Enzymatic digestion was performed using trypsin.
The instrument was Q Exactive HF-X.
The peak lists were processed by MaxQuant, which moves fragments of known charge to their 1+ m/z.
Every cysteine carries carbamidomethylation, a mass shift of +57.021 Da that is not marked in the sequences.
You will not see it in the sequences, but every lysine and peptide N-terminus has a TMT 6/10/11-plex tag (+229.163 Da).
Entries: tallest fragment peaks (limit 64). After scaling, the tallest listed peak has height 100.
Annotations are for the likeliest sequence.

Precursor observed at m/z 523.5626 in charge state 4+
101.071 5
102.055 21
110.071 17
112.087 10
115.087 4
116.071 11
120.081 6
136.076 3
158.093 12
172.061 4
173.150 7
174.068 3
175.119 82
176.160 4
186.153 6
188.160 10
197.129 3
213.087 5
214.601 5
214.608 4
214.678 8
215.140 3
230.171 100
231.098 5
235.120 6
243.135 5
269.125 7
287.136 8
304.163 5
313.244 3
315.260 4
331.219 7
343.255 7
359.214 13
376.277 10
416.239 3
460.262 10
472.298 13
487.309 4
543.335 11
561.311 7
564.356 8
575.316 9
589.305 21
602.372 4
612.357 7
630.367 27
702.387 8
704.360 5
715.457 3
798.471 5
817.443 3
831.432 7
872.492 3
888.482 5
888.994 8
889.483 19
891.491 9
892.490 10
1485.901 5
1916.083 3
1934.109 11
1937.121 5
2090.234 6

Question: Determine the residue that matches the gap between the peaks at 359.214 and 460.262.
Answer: Taking the difference yields 101.048, in agreement with threonine (T), residue mass 101.048.

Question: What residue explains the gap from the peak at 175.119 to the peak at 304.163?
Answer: Delta = 129.044; match: glutamate (E) (residue mass 129.043).

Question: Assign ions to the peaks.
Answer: 102.055 is immonium E, 112.087 is immonium R-NH3, 158.093 is y1-NH3+, 175.119 is y1+, 230.171 is tag ion, 287.136 is y2-NH3+, 304.163 is y2+, 359.214 is b1+, 460.262 is b2+, 561.311 is a3+, 589.305 is b3+, 702.387 is b4+, 831.432 is b5+, 1485.901 is y8-NH3+

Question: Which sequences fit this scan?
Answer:
1. ETELELKEKER [0.99]

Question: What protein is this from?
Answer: Septin-8 (SEPTIN8, Q92599), residues 354 to 364.

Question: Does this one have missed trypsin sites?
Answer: 2 left uncut: after K7 and K9.

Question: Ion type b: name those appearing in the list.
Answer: b1, b2, b3, b4 and b5.